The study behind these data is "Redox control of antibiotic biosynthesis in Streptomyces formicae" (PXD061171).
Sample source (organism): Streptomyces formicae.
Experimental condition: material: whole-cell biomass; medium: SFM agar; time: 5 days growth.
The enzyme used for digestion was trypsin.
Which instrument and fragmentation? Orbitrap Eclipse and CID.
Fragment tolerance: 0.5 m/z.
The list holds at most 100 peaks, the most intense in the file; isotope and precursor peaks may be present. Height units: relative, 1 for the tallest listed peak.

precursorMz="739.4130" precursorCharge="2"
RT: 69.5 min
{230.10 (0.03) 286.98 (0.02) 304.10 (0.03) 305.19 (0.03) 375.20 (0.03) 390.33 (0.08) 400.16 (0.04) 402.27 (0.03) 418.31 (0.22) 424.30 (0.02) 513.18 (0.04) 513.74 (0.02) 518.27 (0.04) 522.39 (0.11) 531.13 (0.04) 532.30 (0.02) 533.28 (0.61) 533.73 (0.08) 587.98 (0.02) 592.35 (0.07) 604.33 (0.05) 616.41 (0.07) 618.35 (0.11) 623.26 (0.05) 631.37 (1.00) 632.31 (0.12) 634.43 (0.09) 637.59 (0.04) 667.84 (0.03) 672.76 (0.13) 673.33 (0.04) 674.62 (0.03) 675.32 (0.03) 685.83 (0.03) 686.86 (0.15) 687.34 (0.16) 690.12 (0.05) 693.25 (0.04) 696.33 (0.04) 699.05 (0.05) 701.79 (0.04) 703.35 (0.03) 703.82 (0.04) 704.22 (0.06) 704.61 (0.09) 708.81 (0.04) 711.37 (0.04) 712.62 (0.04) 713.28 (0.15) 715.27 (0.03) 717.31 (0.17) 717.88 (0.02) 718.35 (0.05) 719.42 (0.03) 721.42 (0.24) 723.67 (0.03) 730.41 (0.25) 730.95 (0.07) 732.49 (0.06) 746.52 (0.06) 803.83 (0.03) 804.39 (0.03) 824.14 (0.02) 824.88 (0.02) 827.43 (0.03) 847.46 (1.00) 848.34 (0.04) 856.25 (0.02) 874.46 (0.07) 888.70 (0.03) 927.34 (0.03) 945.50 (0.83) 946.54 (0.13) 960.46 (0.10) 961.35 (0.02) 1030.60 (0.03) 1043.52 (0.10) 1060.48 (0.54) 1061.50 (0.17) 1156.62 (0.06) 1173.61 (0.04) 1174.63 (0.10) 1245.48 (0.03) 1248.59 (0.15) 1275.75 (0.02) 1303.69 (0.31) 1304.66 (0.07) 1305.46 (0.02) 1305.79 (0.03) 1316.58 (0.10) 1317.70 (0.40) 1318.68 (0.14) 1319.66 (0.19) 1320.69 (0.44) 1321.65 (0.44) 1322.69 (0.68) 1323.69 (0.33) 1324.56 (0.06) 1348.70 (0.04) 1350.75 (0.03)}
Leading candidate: [TMTpro]-IDAQDLTLER, 0.99
Mods: a TMTpro tag on the N-terminus
Intensity explained: 47%
Species: Streptomyces formicae
Order not shown by the fragments: T7-L8
Fragment matches:
* 847.46 = b5
* 631.37 = y5
* 945.50 = y8
* 533.28 = b2
* 1060.48 = y9
* 1303.69 = b9
* 730.41 = precursor-H2O^2
* 418.31 = b1
* 946.54 = y8+i
* 632.31 = y5+i
* 1043.52 = b7-H2O or y9-NH3
* 960.46 = b6
* 1174.63 = b8
* 390.33 = a1
* 1304.66 = b9+i
* 874.46 = y7
* 1156.62 = b8-H2O
* 732.49 = b4
* 604.33 = b3
* 848.34 = b5+i
* 400.16 = y3-NH3
* 518.27 = y4
* 304.10 = y2
* 961.35 = b6+i